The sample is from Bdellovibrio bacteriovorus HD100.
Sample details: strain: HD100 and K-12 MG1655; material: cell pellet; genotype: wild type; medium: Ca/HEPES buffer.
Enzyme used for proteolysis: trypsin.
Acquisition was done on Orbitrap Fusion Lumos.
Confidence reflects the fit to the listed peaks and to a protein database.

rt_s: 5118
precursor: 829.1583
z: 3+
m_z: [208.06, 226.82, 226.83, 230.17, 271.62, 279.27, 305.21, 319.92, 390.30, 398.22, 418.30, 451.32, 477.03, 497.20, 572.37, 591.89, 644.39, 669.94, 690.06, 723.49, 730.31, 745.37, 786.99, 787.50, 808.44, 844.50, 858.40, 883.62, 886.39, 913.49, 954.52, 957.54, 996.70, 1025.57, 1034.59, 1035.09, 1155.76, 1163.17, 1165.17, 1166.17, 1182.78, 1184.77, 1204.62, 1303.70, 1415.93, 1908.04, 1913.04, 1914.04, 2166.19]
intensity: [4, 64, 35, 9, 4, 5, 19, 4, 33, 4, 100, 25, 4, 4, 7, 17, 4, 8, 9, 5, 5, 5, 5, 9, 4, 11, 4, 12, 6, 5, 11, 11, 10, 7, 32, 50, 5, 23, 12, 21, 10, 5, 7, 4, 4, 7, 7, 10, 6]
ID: (+304.21)-LPGPEDSFGVWLK(+304.21)K(+304.21), confident
Monoisotopic mass: 2484.4562 Da
Bond coverage: 10 of 13
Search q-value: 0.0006
From protein: ABC-type transporter involved in lipoprotein release (lolE, Q6MIL7)
Protein's organism: Bdellovibrio bacteriovorus
Precursor neutral mass: 2484.453 Da
Stretches of unproven order: P2-G3, P4-E5, S7-F8
Peak assignments: 305.21 -> whole tag; 390.30 -> a1; 418.30 -> b1; 451.32 -> y1; 572.37 -> b3; 591.89 -> y4 2+; 669.94 -> y6 2+; 690.06 -> y13 3+; 786.99 -> y8 2+; 844.50 -> y9 2+; 883.62 -> y2; 913.49 -> b6; 957.54 -> y11 2+; 996.70 -> y3; 1025.57 -> y13-H2O 2+; 1034.59 -> y13 2+; 1035.09 -> y13 2+ M+1; 1182.78 -> y4; 1204.62 -> b9